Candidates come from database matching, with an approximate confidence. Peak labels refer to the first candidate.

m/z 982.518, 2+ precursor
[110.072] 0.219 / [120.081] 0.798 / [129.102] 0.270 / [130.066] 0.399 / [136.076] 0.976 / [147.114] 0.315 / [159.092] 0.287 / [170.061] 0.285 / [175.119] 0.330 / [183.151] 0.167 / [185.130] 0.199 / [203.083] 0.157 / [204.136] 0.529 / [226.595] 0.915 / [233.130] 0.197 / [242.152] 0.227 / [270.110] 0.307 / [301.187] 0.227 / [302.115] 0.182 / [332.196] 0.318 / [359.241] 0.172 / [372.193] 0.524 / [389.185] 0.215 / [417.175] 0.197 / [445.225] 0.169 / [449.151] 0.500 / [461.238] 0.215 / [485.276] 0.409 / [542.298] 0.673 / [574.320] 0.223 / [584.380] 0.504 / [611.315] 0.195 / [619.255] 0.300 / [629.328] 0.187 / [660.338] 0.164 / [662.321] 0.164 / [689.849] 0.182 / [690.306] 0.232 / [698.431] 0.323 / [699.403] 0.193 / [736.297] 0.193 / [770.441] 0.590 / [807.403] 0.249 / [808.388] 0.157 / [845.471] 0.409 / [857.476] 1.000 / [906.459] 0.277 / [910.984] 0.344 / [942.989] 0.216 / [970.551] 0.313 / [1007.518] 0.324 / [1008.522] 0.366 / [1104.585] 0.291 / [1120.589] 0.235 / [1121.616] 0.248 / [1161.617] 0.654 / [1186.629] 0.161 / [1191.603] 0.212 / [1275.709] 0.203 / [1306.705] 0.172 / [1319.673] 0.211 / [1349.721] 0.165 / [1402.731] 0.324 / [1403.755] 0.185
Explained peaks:
y(1) +K	147.114
y(2) +G	204.136
y(3) +Q	332.196
y(4) +E	461.238
y(5) +L	574.320
y(7) +PV	770.441
y(8) +S	857.476
y(9) +I	970.551
b(3) +(-17.03)-QFL	372.193
b(4) +L	485.276
b(5) +G	542.298
b(6) +S	629.328
y(1)-H2O	129.102
b(6)-H2O	611.315
immonium F	120.081
Possible identities: {"(-17.03)-QFLLGSSFMISPVLEQGK": "confident, 99%"}
Molecular formula: C91H142N20O26S; Theoretical neutral mass: 1963.0125 Da; Share of listed intensity explained: 32%; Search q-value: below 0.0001; Protein match: Alpha-xylosidase 1 (XYL1, Q9S7Y7); Position in protein: 689-706; Species: Arabidopsis thaliana; Order taken from the database: Q1-L3, S7-M9, P12-V13

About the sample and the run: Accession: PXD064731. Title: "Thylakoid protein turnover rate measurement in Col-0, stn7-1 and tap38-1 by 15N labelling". The biological source of the sample is Arabidopsis thaliana. The sample: strain: Col-0; genotype: wild type; treatment: 15N metabolic labelling. Digest: trypsin. Fragmentation: HCD; instrument: Orbitrap Exploris 240.